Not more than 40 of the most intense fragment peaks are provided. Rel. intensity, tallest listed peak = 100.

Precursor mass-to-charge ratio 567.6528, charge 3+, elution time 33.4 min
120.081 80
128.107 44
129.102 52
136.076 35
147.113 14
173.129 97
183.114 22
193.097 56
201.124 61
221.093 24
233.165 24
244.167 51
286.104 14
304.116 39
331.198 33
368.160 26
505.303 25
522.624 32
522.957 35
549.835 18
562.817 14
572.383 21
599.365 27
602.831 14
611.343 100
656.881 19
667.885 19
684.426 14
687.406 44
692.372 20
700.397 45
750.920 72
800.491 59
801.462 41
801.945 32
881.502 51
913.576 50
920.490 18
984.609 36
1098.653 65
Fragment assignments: y1-H2O = 129.102, y1 = 147.113, a2 = 173.129, b2-H2O = 183.114, b2 = 201.124, y2 = 244.167, int TSD-H2O = 286.104, int TSD = 304.116, y3 = 331.198, y10^2 = 549.835, y5 = 572.383, y11^2 = 599.365, y12^2 = 656.881, y6 = 687.406, y13^2 = 700.397, y14^2 = 750.920, y7 = 800.491, y8 = 913.576, y9 = 984.609, y10 = 1098.653
Rank 1: VTTSDVNALIDKISPK
Confidence: high, 99%
Mods: none
Chemical formula: C74H129N19O26
Calculated mass: 1699.9356 Da
Matched intensity: 54%
Bond coverage: 13 of 15
Protein: DUF2124 domain-containing protein (MMP0677, Q6LZF2)
Protein positions: 105-120
Order not shown by the fragments: V1-T2, K12-I13

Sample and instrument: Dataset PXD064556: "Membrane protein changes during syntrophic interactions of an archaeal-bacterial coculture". The study's record names Nitratidesulfovibrio vulgaris str. Hildenborough and Methanococcus maripaludis S2. Recorded for this sample: treatment: monoculture; material: whole cells; medium: CCMA medium, anaerobic, 37 °C; time: stationary phase. Cleaved with trypsin. Fragmentation by HCD; spectra measured on Orbitrap Exploris 480.